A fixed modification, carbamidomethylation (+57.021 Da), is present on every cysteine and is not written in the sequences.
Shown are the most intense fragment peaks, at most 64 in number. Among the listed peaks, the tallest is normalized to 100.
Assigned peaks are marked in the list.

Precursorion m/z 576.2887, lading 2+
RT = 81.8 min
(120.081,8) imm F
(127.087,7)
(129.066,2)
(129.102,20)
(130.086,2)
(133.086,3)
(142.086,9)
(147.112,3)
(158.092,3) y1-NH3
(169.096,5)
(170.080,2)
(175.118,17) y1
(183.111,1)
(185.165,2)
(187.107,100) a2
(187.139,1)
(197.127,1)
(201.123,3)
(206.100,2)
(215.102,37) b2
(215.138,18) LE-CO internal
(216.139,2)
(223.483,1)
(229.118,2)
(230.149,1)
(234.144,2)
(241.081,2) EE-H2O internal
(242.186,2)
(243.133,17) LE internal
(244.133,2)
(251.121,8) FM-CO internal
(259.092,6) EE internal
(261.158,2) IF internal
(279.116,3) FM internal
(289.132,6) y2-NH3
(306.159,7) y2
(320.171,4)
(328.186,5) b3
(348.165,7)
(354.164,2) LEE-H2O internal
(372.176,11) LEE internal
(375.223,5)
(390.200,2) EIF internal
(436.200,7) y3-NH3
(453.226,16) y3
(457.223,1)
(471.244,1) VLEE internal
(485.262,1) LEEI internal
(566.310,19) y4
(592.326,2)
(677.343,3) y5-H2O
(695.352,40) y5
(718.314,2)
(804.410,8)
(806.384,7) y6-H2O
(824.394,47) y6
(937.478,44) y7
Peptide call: DVLEEIFMR (confident)
Mass error: -5.6 ppm | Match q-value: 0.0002 | Organism: Mus musculus | Measured neutral mass: 1150.563 Da

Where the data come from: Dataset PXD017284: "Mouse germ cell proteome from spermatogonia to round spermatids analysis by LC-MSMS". Derived from Mus musculus. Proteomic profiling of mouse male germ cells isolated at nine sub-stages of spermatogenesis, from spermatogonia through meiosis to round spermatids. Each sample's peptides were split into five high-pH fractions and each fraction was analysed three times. Sample conditions: material: male germ cells; time: round spermatids; fraction: fraction 1. Proteins were subjected to digestion with trypsin. Instrument: Q Exactive HF (fragmentation by HCD).